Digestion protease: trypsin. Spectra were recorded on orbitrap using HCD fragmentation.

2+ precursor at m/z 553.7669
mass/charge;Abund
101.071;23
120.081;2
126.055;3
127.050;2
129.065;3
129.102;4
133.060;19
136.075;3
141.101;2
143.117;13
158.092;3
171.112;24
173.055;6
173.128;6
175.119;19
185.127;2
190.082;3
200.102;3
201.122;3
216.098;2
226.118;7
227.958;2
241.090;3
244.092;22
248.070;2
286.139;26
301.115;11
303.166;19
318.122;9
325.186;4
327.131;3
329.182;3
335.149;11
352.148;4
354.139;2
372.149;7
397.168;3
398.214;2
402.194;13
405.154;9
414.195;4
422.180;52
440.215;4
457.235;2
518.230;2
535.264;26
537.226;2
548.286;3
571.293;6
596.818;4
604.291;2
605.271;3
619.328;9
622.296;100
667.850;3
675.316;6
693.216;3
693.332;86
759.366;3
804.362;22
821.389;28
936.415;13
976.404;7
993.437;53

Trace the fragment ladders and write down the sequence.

The precursor m/z of 553.7669 at charge 2+ translates to a neutral mass of 1105.519 Da.

y series, C-terminal end first, starting from the mass of water plus a proton (19.018):
y1 175.119: +156.101 = R
y2 335.149: +160.030 = C(+57.02)
y3 422.180: +87.031 = S
y4 535.264: +113.084 = L/I
y5 622.296: +87.032 = S
y6 693.332: +71.036 = A
y7 821.389: +128.057 = Q
y8 936.415: +115.026 = D
y9 993.437: +57.022 = G
Difference between MH+ and the last y ion: 113.09 = L/I

b series, reading in from the N-terminus, initial value a proton (1.007):
b2 171.112: +170.105 = a gap (could be A + V, or G + L/I, in either order)
b3 286.139: +115.027 = D
b4 414.195: +128.056 = Q

Result: LGDQASISC(cam)R, 1105.519 Da (calculated). Caveat: nothing in these steps tells L from I.

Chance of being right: 0.99
Assigned peaks:
101.071,Q immonium
143.117,a2
158.092,y1-NH3
171.112,b2
173.055,internal GD
173.128,internal SI-CO
175.119,y1
200.102,internal QA
201.122,internal SI
216.098,internal DQ-CO
244.092,internal DQ
248.070,internal SC(cam)
286.139,b3
301.115,internal GDQ
318.122,y2-NH3
335.149,y2
372.149,internal GDQA
397.168,b4-NH3
402.194,y7-H2O 2+
405.154,y3-NH3
414.195,b4
422.180,y3
535.264,y4
604.291,y5-H2O
605.271,y5-NH3
622.296,y5
675.316,y6-H2O
693.332,y6
804.362,y7-NH3
821.389,y7
936.415,y8
976.404,y9-NH3
993.437,y9